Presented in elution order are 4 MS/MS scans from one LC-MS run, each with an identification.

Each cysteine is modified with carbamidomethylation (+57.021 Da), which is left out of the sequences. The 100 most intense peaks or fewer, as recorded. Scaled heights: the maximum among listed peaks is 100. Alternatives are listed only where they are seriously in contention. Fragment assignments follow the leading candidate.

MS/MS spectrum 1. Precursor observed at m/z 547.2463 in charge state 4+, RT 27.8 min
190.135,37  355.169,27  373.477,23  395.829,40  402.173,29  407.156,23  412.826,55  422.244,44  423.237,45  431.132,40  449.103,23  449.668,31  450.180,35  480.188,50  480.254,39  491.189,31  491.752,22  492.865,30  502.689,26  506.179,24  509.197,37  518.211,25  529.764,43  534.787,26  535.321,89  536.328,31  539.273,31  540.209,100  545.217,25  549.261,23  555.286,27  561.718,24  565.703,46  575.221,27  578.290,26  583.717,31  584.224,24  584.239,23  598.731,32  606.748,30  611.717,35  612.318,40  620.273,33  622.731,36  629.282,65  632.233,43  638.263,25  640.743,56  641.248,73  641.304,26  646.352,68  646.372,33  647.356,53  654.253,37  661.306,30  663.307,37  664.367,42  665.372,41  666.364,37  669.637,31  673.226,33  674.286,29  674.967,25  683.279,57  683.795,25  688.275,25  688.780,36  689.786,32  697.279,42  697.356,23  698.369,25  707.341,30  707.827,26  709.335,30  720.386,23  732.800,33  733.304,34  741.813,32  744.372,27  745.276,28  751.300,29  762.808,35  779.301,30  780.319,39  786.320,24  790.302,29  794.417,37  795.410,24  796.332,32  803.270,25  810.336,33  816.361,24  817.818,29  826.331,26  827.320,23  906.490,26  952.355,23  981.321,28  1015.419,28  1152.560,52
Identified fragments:
- 422.24: y3
- 535.32: y4
- 664.37: y5
- 906.49: y7
- 744.37: y12++
- 629.28: y15+++
- 674.97: y16+++
- 402.17: b3
- 407.16: b6++
- 540.21: b8++
- 583.72: b9++
- 640.74: b10++
- 697.28: b11++
- 826.33: b13++
- 646.35: y5-H2O
- 575.22: b9-NH3++
- 632.23: b10-NH3++
- 688.28: b11-H2O++
- 688.78: b11-NH3++
- 817.82: b13-NH3++
- 518.21: internal-HNEH
- 536.33: y4 iso1
- 584.22: b9++ iso1
- 641.25: b10++ iso1
- 647.36: y5-H2O iso1
Assignment: YHTCHNEHSNLEELFQK
Estimated confidence: firm, 99%
Not ruled out: none close

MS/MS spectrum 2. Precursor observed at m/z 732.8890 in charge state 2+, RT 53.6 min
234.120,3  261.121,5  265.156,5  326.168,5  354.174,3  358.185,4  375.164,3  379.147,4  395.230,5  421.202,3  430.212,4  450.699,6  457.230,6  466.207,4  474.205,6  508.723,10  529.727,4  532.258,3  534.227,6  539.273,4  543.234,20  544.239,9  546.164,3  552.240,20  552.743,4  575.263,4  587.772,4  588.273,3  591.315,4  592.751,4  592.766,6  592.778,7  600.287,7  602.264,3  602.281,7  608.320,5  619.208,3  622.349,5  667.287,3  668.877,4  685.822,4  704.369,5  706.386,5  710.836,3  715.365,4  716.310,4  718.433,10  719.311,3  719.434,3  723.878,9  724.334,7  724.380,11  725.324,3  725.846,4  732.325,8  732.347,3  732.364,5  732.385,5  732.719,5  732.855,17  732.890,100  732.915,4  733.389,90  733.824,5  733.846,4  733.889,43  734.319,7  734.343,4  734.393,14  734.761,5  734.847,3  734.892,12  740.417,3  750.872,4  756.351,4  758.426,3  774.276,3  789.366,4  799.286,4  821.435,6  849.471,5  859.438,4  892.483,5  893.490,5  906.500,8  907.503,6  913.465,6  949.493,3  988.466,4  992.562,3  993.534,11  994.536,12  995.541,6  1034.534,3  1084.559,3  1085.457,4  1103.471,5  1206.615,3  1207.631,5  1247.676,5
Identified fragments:
- 706.39: y6
- 906.50: y8
- 993.53: y9
- 1207.63: y11
- 723.88: precursor-H2O++
- 724.38: precursor-NH3++
- 732.89: precursor++
- 733.39: precursor++ iso1
- 733.89: precursor++ iso2
- 734.39: precursor++ iso3
- 907.50: y8 iso1
- 994.54: y9 iso1
- 995.54: y9 iso2
Assignment: KEDVSSIVMSTLR
Estimated confidence: good, 90%
Not ruled out: none close

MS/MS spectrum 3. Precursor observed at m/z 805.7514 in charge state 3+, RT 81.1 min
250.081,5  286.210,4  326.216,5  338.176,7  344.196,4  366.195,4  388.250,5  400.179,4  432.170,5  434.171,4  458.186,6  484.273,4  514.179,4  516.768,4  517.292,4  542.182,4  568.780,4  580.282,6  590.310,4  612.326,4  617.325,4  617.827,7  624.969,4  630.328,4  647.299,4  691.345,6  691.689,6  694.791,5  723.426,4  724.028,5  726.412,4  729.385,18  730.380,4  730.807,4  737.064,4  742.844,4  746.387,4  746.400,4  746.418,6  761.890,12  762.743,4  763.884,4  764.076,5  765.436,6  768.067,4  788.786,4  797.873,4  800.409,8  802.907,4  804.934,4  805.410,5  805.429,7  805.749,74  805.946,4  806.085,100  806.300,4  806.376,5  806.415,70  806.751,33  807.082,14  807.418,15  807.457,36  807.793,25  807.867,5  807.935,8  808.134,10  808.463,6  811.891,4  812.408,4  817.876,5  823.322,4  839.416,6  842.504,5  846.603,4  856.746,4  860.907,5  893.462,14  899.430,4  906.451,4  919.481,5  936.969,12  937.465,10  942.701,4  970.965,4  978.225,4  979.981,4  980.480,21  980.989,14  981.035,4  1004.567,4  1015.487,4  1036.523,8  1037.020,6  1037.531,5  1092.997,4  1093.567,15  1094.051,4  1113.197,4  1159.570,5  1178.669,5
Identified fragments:
- 388.25: y3
- 517.29: y4
- 746.40: y6
- 893.46: y7
- 1159.57: y9
- 580.28: y9++
- 979.98: y16++
- 1036.52: y17++
- 691.35: y17+++
- 344.20: b3
- 761.89: b13++
- 729.39: y6-NH3
- 970.97: y16-H2O++
- 805.75: precursor+++
- 806.09: precursor+++ iso1
- 806.42: precursor+++ iso2
- 806.75: precursor+++ iso3
- 1037.02: y17++ iso1
Assignment: MVLLSHIEAYVEHFTQEQLK
Estimated confidence: good, 90%
Not ruled out: none close

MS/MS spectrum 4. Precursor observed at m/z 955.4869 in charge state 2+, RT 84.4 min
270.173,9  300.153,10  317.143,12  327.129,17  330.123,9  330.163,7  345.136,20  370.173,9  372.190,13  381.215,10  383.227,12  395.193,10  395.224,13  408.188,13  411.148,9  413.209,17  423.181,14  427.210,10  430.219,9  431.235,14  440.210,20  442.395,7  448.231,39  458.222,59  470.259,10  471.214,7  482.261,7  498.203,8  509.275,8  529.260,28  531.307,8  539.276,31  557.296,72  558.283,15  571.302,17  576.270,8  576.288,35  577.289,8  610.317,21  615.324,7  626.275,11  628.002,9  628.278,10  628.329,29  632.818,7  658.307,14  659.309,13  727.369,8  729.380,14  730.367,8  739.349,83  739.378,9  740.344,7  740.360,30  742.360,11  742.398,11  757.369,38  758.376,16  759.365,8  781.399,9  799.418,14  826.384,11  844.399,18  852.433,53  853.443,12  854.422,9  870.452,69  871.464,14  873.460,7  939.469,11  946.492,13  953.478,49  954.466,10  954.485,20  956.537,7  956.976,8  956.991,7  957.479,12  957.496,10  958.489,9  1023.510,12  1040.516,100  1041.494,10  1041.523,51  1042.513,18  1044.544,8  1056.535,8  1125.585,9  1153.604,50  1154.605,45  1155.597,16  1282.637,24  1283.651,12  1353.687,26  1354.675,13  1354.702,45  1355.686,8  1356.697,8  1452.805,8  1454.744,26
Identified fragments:
- 448.23: y3
- 576.29: y4
- 739.35: y5
- 852.43: y6
- 953.48: y7
- 1040.52: y8
- 1153.60: y9
- 1282.64: y10
- 1353.69: y11
- 345.14: b4
- 458.22: b5
- 557.30: b6
- 628.33: b7
- 757.37: b8
- 870.45: b9
- 957.50: b10
- 430.22: y3-H2O
- 632.82: y10-H2O++
- 327.13: b4-H2O
- 440.21: b5-H2O
- 539.28: b6-H2O
- 610.32: b7-H2O
- 939.47: b10-H2O
- 317.14: a4
- 946.49: precursor-H2O++
- 300.15: internal-VAE
- 330.16: internal-SEL
- 577.29: y4 iso1
- 758.38: b8 iso1
- 853.44: y6 iso1
- 954.49: y7 iso1
- 1041.52: y8 iso1
- 1154.61: y9 iso1
- 1283.65: y10 iso1
Assignment: GASELVAELSTLYQCIR
Estimated confidence: firm, 99%
Not ruled out: none close

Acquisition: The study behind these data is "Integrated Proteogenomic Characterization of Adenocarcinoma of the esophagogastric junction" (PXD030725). This one is from Homo sapiens. Digestion of the proteins employed trypsin. Instrument | autoflex.